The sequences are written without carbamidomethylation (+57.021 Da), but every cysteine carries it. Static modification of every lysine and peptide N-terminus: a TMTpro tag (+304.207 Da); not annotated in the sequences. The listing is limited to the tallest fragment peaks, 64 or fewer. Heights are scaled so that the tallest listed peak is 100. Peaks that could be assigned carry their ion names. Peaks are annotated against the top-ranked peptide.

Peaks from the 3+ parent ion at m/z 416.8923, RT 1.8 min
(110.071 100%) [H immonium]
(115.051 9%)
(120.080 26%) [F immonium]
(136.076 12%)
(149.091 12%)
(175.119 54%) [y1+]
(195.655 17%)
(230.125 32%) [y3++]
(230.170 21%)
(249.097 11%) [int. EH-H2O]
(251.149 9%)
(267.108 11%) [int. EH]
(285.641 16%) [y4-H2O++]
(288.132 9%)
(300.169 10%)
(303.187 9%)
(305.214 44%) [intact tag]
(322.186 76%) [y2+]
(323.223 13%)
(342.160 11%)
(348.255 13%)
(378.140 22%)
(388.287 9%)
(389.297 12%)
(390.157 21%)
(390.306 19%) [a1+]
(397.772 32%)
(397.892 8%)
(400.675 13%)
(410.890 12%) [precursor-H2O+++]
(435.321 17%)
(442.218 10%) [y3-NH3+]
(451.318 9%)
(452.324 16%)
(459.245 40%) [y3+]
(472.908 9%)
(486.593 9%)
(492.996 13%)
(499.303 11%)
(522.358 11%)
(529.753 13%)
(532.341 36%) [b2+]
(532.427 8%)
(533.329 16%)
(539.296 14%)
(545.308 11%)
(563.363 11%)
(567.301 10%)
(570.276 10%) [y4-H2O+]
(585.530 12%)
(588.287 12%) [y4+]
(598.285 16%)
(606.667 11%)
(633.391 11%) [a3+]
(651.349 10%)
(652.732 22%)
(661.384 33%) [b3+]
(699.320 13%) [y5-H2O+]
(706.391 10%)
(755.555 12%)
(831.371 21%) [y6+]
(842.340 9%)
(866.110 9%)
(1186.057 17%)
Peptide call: LNEEHFR (prob. 99%)
Formula: C49[13C]7H86N14[15N]2O16
Calculated monoisotopic mass: 1247.6583 Da
Mass error: -2.6 ppm
Matched intensity: 51%
Bonds covered: 6 of 6
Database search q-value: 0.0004
Source protein: Methionine synthase (MTR, Q99707)
Taxon: Homo sapiens
Measured neutral mass: 1247.655 Da

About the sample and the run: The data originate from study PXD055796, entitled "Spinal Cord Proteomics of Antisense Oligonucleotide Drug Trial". Sample source (organism): Homo sapiens. The sample: run type: fraction series; material: spinal cord tissue; extract: high-pH reversed-phase peptide fraction; fraction: 58. Proteolysis was carried out with trypsin. Instrument: Orbitrap Astral (fragmentation by HCD).